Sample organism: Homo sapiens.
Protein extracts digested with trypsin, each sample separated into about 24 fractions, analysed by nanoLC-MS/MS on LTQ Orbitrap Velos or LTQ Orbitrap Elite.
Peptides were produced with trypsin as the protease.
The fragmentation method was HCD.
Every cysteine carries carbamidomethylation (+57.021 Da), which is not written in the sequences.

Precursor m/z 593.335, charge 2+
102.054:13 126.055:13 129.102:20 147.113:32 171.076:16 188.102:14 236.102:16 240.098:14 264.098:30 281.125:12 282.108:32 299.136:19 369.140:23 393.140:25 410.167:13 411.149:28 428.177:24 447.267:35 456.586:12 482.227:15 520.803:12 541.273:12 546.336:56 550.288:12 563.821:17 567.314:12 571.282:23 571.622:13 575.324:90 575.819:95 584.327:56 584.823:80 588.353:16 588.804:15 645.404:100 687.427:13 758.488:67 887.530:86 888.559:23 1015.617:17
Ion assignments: 147.113 (y_1 +K) | 447.267 (y_4 +SRG) | 546.336 (y_5 +V) | 645.404 (y_6 +V) | 758.488 (y_7 +I) | 887.530 (y_8 +E) | 171.076 (b_1 +[Acetyl]-Q) | 299.136 (b_2 +Q) | 428.177 (b_3 +E) | 129.102 (y_1-H2O) | 281.125 (b_2-H2O) | 282.108 (b_2-NH3) | 410.167 (b_3-H2O) | 411.149 (b_3-NH3) | 584.327 (precursor-H2O 2+) | 584.823 (precursor-NH3 2+) | 102.054 (imm E)
Proposed peptide: [Acetyl]-QQEIVVSRGK 0.99
Modifications: acetylation on the N-terminus | Formula: C50H88N16O17 | Bond coverage: 7 of 9 | Species: Homo sapiens | Observed mass: 1184.655 Da | Order not fixed by the main ion series: S7-G9